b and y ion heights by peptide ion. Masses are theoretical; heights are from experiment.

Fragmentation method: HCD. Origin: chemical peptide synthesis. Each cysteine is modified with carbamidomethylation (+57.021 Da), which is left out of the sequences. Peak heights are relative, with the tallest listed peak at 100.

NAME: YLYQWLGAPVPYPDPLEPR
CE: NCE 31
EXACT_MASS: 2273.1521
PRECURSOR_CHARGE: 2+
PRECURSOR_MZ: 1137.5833
No.,Mass,Rel. Int.,assignment
1,175.119,3,y1
2,272.172,36,y2
3,277.155,17,b2
4,401.214,3,y3
5,440.218,5,b3
6,542.277,1,y9²⁺
7,568.277,8,b4
8,611.351,100,y5
9,704.367,5,y13²⁺
10,754.356,10,b5
11,823.431,15,y7
12,867.440,7,b6
13,924.461,3,b7
14,986.494,3,y8
15,995.499,8,b8
16,1083.547,42,y9
17,1182.615,2,y10
18,1191.620,2,b10
19,1279.668,81,y11
20,1350.705,11,y12
21,1407.727,47,y13
22,1520.811,17,y14
23,1706.890,7,y15

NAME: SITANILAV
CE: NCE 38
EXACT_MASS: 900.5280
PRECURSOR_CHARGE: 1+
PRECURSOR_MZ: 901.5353
No.,Mass,Rel. Int.,assignment
1,118.086,1,y1
2,189.123,8,y2
3,201.123,100,b2
4,302.171,82,b3
5,302.207,3,y3
6,373.208,36,b4
7,487.251,42,b5
8,600.335,40,b6
9,713.419,1,b7

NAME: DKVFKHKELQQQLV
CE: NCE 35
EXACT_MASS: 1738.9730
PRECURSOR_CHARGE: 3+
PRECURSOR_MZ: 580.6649
No.,Mass,Rel. Int.,assignment
1,118.086,100,y1
2,231.170,56,y2
3,244.129,72,b2
4,343.198,42,b3
5,490.266,19,b4
6,618.361,21,b5
7,627.354,61,b10²⁺
8,691.383,60,b11²⁺
9,755.420,61,b6
10,811.954,17,b13²⁺